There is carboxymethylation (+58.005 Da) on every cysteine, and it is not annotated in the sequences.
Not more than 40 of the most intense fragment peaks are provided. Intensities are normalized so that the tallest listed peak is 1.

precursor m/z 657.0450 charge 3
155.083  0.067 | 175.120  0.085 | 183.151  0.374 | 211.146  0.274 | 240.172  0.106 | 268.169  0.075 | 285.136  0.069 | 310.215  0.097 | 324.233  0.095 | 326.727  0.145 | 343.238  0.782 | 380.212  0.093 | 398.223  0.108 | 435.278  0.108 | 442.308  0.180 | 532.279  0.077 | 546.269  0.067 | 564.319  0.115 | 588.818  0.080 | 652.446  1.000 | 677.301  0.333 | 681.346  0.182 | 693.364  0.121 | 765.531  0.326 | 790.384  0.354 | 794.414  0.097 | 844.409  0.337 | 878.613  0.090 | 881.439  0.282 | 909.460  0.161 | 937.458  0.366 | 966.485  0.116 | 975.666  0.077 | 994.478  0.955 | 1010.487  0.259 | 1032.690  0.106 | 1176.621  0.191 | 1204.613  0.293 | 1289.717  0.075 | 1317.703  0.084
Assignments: 343.238 y3 +PVK, 442.308 y4 +V, 652.446 y6 +PI, 326.727 y6 2+, 765.531 y7 +L, 878.613 y8 +I, 975.666 y9 +P, 1032.690 y10 +G, 677.301 b5, 790.384 b6 +I, 937.458 b7 +F, 994.478 b8 +G, 546.269 b9 2+ +P, 1204.613 b10 +I, 1317.703 b11 +L, 909.460 a7, 966.485 a8, 1176.621 a10, 155.083 internal GP, 183.151 internal PI-CO, 211.146 internal PI, 268.169 internal GPI, 310.215 internal PIV, 324.233 internal PIL
Proposed peptide: VM(+31.99)REEIFGPILPIVPVK
Confidence: 0.85
Molecular formula: C92H153N21O24S; Calculated mass: 1968.1118 Da; Explained intensity: 75%; Backbone bonds with an ion: 9 of 16; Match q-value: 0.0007; Neutral mass: 1968.113 Da; Order not shown by the fragments: V1-E5, P12-I13, P15-K17

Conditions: The material is from Sus scrofa. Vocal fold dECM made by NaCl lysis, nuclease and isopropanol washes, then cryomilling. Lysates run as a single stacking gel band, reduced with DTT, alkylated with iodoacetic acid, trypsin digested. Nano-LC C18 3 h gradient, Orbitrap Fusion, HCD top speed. Enzyme: trypsin. The peptides were measured on Orbitrap Fusion.